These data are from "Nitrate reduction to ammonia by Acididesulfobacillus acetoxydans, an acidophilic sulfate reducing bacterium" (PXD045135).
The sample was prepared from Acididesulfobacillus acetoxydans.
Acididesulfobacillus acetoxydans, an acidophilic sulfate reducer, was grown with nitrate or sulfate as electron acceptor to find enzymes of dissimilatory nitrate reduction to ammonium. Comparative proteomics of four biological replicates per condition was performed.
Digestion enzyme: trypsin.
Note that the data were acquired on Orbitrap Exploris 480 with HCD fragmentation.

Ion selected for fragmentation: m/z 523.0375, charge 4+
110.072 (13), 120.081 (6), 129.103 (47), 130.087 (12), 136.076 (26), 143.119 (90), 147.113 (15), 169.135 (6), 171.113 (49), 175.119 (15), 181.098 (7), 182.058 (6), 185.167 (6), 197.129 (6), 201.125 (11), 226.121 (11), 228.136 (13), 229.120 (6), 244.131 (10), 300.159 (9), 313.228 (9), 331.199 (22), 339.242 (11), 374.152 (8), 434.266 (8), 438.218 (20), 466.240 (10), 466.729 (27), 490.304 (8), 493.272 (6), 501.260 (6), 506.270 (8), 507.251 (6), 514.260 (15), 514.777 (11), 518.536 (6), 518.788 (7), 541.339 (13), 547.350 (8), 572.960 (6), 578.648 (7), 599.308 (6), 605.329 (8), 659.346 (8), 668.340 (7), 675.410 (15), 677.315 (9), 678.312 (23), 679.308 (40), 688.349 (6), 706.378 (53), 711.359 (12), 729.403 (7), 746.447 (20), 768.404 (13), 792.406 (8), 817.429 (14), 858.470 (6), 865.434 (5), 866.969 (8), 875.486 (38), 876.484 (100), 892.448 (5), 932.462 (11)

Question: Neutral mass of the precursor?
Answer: 2088.121 Da, obtained as 4 × (m/z − 1.00728).

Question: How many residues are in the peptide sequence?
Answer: Residue count: 19.

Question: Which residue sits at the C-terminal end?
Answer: Lysine, i.e. K.

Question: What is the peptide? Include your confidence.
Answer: {"IDKVVLSHGHYDHTGGLLK": "99%"}

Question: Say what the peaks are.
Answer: y1-H2O 129.103, b8-NH3 875.486, immonium Y 136.076, y1 147.113, y15 2+ 817.429, immonium H 110.072, y13 2+ 711.359, y1-NH3 130.087, a2 201.125, y16 2+ 866.969, y18 3+ 659.346, precursor-NH3 4+ 518.788, b16 3+ 572.960, b13 3+ 501.260, precursor-H2O 4+ 518.536, y16-NH3 2+ 858.470, b2 229.120, y11 2+ 599.308, y9-H2O 2+ 493.272

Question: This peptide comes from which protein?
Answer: Metallo-beta-lactamase super protein (DEACI_0683, A0A8S0WLJ8), residues 60 to 78.

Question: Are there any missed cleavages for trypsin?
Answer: Yes, 1: after K3.

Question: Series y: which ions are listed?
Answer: y1, y11, y13, y15, y16 and y18.